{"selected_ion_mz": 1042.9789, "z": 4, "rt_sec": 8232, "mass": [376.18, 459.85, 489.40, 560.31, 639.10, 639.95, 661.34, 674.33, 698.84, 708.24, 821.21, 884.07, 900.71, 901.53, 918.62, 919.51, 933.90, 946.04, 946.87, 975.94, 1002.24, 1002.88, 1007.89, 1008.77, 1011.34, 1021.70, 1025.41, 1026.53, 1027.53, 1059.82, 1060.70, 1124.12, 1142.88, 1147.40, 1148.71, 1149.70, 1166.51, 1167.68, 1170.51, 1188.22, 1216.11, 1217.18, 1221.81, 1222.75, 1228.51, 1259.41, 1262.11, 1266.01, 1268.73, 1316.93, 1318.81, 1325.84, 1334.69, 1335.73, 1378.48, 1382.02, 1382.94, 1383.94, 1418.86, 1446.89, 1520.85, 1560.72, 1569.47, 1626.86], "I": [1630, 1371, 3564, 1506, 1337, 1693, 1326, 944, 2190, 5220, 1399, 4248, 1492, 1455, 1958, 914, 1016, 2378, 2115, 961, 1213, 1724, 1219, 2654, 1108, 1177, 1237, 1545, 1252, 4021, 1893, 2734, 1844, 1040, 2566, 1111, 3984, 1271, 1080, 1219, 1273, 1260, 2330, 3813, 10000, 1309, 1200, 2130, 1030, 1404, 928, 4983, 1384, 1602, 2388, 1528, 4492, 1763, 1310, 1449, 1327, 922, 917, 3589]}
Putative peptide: TSSLVGEAC(cam)NEWSVDC(cam)QQDTTC(cam)LLHPFDPC(cam)TALK(tmt) (high, 90%)
Molecular formula: C173[13C]4H275N46[15N]O61S4 | Monoisotopic mass: 4167.8849 Da | Error: +0.4 ppm | Backbone bonds with an ion: 12 of 33 | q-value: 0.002 | Organism: Paratrimastix pyriformis | Observed mass: 4167.886 Da | Residues whose order the peaks leave open: T1-E7, A8-E11, S13-V14, D15-Q18, D19-L24, P26-D28, P29-C30
Interpreted peaks: y_1 (376.18) | y_6²⁺ (459.85) | y_2 (489.40) | y_3 (560.31) | y_4 (661.34) | b_7 (674.33) | y_10²⁺ (708.24) | y_20³⁺ (884.07) | y_6 (918.62) | y_6 isotope (919.51) | y_22³⁺ (946.04) | b_18²⁺ (1026.53) | y_16²⁺ (1059.82) | b_11 (1148.71) | b_11 isotope (1149.70) | b_12 (1334.69) | b_24²⁺ (1378.48) | b_25²⁺ (1446.89) | b_14 (1520.85)

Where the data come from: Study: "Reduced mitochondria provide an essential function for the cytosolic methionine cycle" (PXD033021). Species of origin: Paratrimastix pyriformis. Sample conditions: material: cells; tmt channels: differential centrifugation subcellular fractions (LOPIT). Proteins were proteolysed with trypsin. Fragmentation by CID; spectra measured on Orbitrap Fusion. Fragment tolerance: 0.5 m/z.